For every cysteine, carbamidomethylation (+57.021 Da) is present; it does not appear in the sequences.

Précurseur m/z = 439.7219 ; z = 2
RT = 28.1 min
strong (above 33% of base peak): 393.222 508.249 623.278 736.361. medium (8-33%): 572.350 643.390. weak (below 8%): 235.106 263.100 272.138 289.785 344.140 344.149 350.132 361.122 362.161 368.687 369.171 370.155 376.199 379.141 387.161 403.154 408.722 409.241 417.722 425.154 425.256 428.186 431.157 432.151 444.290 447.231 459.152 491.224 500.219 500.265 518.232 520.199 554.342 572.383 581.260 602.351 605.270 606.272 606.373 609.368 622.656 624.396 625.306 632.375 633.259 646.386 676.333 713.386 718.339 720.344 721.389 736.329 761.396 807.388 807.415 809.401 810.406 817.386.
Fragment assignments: 393.22 y3 +FAR; 508.25 y4 +D; 623.28 y5 +D; 736.36 y6 +L; 368.69 y6(2+); 807.39 y7 +A; 376.20 y3-17; 491.22 y4-17; 605.27 y5-18; 718.34 y6-18; 235.11 internal-DF-28; 263.10 internal-DF
Best match: AALDDFAR, near certain
PTMs: none | Elemental formula: C38H59N11O13 | Precursor mass error: -0.2 ppm | Intensity explained: 68% | Bond coverage: 5 of 7 | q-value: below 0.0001 | Taxon: Caulobacter vibrioides | Precursor neutral mass: 877.429 Da

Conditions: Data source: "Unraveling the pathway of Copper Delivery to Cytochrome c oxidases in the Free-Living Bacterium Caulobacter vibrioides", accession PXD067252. The sample was obtained from Caulobacter vibrioides NA1000. Recorded for this sample: strain: NA1000; material: whole cells. The digest was prepared with trypsin. Measurements were performed with timsTOF Pro as the instrument.